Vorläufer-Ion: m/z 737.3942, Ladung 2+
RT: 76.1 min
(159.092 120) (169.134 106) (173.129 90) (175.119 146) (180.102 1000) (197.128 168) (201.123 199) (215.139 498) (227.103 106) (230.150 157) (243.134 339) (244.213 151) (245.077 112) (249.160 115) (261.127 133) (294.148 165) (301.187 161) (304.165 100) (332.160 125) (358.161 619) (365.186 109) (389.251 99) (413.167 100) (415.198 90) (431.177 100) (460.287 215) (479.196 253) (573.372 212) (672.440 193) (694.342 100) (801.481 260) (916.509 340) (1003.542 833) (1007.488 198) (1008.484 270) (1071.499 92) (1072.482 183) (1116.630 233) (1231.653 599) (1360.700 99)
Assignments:
  175.119 y1
  389.251 y3
  460.287 y4
  573.372 y5
  672.440 y6
  801.481 y7
  916.509 y8
  1003.542 y9
  1116.630 y10
  1231.653 y11
  1360.700 y12
  243.134 b2
  358.161 b3
  215.139 a2
  173.129 internal-LS-CO
  201.123 internal-LS
  245.077 internal-ED
  431.177 internal-DLSD
ID: LEDLSDEVIATLR
Confidence: 0.99
Modified residues: none
Molecular formula: C63H108N16O24
Error: +1.1 ppm
Source protein: Ras GTPase-activating protein, putative (EHI_105250, C4M129)
Protein positions: 166-178
Organism: Entamoeba histolytica

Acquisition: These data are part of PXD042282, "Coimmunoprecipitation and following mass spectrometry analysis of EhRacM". Sample organism: Entamoeba histolytica HM-1:IMSS. Conditions of this sample: strain: HM-1:IMSS; material: trophozoites; genotype: HA-EhRacM overexpression; treatment: DSP crosslinking; medium: BIS medium; extract: anti-HA co-immunoprecipitation eluate. The proteins were cleaved with trypsin. Mass spectrometer used: Orbitrap Fusion Lumos.